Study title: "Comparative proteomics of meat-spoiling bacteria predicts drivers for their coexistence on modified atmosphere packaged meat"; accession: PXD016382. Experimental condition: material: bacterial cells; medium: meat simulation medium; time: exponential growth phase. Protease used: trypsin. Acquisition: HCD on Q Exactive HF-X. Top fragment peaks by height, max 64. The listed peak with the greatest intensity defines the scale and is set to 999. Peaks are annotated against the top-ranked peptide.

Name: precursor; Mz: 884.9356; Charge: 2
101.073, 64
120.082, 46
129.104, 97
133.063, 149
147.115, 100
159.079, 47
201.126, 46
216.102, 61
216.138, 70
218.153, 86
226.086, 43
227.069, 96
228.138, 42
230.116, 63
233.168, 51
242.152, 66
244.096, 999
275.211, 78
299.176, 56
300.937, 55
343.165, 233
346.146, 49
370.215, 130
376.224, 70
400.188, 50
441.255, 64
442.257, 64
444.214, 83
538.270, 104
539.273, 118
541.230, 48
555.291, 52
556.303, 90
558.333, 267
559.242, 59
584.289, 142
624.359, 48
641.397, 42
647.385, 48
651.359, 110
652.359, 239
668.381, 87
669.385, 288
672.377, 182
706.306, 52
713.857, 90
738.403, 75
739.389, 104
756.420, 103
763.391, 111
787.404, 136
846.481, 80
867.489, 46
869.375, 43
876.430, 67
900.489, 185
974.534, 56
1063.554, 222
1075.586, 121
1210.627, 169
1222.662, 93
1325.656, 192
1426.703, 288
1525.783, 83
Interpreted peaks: y1 at 147.115; y2 at 275.211; y5 at 558.333; y6 at 672.377; y7 at 787.404; y8 at 900.489; y9 at 1063.554; y10 at 1210.627; y11 at 1325.656; y12 at 1426.703; y12++ at 713.857; y13 at 1525.783; y13++ at 763.391; b2 at 244.096; b3 at 343.165; b4 at 444.214; b5 at 559.242; b6 at 706.306; b7 at 869.375; y1-H2O at 129.104; b2-H2O at 226.086; b2-NH3 at 227.069; b5-H2O at 541.230; a2 at 216.102; int. VT at 201.126; int. QV at 228.138; immonium Q at 101.073; immonium F at 120.082
Call: DQVTDFYLDNPGEKK
ID confidence: confident
PTMs: none | Intensity explained: 56% | Backbone bonds with an ion: 11 of 14 | Measured neutral mass: 1767.857 Da